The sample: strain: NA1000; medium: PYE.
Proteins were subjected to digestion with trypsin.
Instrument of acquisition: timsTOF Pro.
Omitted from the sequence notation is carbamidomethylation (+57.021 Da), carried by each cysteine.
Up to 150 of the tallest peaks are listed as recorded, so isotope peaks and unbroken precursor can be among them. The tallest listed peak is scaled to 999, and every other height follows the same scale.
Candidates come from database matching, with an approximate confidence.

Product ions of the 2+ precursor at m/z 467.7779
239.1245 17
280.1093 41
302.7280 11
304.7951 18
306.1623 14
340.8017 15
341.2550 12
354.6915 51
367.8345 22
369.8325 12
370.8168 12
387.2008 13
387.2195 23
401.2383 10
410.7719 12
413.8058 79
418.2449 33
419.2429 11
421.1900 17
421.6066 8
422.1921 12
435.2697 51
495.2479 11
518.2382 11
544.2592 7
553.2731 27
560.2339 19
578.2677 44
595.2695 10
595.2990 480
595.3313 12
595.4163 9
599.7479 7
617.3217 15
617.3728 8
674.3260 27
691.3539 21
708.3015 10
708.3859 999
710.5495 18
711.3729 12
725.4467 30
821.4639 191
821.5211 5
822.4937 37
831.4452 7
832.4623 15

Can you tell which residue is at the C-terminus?
R = arginine.

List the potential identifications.
1. LILCFLR: secure

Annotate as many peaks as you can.
mz,ion
354.6915,y5++
387.2008,int ILC
418.2449,y3-NH3
421.1900,int LCF
435.2697,y3
578.2677,y4-NH3
595.2990,y4
691.3539,y5-NH3
708.3859,y5
821.4639,y6

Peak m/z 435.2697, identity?
The peak at m/z 435.2697 is the ion y3, which here means the last 3 residues (FLR), charge 1+.

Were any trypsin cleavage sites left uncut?
No.

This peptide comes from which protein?
Adenine deaminase (CCNA_03284, B8H3Z4), residues 143 to 149.

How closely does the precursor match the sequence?
The expected m/z is 467.7808, making the error -6.1 ppm.